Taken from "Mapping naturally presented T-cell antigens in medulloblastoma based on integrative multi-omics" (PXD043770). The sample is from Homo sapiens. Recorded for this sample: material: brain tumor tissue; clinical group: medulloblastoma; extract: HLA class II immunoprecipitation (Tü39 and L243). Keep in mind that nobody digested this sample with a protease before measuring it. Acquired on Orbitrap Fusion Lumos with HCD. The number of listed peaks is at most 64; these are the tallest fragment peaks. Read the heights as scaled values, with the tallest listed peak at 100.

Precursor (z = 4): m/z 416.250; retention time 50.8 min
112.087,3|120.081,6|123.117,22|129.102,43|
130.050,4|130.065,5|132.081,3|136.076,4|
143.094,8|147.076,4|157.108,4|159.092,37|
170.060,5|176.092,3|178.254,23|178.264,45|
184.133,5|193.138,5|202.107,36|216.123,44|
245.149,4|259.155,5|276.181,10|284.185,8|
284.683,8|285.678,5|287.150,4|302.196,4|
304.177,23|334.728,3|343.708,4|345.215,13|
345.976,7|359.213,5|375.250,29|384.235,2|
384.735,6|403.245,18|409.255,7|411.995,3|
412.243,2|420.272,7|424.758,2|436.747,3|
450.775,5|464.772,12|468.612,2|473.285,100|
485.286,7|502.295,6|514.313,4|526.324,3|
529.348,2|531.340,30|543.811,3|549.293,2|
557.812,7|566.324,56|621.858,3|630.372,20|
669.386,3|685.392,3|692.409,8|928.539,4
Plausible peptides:
1) RFVKWPRYIRLQ [confident, 99%]
Modified residues: none | Monoisotopic mass: 1660.9678 Da | Backbone bonds with an ion: 8 of 11 | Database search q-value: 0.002 | Source protein: Large ribosomal subunit protein eL8 (RPL7A, P62424) | Residues: 53-64 | Species: Homo sapiens | Measured neutral mass: 1660.971 Da
Identified fragments: 147.076: y1 +Q | 529.348: y4 +IRL | 692.409: y5 +Y | 424.758: y6++ +R | 473.285: y7++ +P | 566.324: y8++ +W | 630.372: y9++ +K | 304.177: b2 +RF | 403.245: b3 +V | 531.340: b4 +K | 359.213: b5++ +W | 130.050: y1-NH3 | 928.539: y7-NH3 | 464.772: y7-NH3++ | 557.812: y8-NH3++ | 621.858: y9-NH3++ | 287.150: b2-NH3 | 514.313: b4-NH3 | 276.181: a2 | 375.250: a3 | 411.995: precursor-NH3++++ | 112.087: imm(R-NH3) | 120.081: imm(F) | 136.076: imm(Y) | 159.092: imm(W) | 412.243: precursor-NH3++++ 13C